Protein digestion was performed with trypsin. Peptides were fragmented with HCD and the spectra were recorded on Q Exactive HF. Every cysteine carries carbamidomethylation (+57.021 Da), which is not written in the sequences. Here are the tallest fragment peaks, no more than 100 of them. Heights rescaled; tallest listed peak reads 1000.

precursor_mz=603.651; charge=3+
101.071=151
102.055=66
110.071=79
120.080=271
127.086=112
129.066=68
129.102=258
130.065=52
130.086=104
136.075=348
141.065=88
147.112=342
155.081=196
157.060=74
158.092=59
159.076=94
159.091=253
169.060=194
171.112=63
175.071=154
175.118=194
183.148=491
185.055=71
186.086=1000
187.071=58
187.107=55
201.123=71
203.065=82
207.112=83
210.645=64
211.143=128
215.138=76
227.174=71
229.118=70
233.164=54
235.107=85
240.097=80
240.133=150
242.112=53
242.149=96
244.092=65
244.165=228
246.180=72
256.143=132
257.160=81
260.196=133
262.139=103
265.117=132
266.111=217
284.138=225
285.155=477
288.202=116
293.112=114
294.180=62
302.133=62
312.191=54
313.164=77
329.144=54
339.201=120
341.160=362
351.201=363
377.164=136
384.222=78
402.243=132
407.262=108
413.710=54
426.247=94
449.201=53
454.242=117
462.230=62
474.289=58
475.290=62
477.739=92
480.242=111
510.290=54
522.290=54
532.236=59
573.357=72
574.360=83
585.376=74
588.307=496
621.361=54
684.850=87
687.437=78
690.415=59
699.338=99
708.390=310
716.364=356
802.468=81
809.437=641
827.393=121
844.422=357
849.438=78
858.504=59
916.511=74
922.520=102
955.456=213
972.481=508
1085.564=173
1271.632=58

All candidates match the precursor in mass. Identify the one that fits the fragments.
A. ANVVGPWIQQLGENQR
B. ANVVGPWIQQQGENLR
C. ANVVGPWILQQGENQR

Answer: B
Match counts for b and y ions: 10 for A, 13 for B and 8 for C.

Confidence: high, 99%
Fragment annotation: y1 +R 175.118; y2 +L 288.202; y3 +N 402.243; y5 +GE 588.307; y6 +Q 716.364; y7 +Q 844.422; y8 +Q 972.481; y9 +I 1085.564; y10 +W 1271.632; y11^2 +P 684.850; b2 +AN 186.086; b3 +V 285.155; b4 +V 384.222; y6-NH3 699.338; y7-NH3 827.393; y7-H2O^2 413.710; y8-NH3 955.456; y8-H2O^2 477.739; b2-NH3 169.060; a2 158.092; a3 257.160; internal GPW 341.160; internal GPWI 454.242; imm Q 101.071; imm E 102.055; imm W 159.091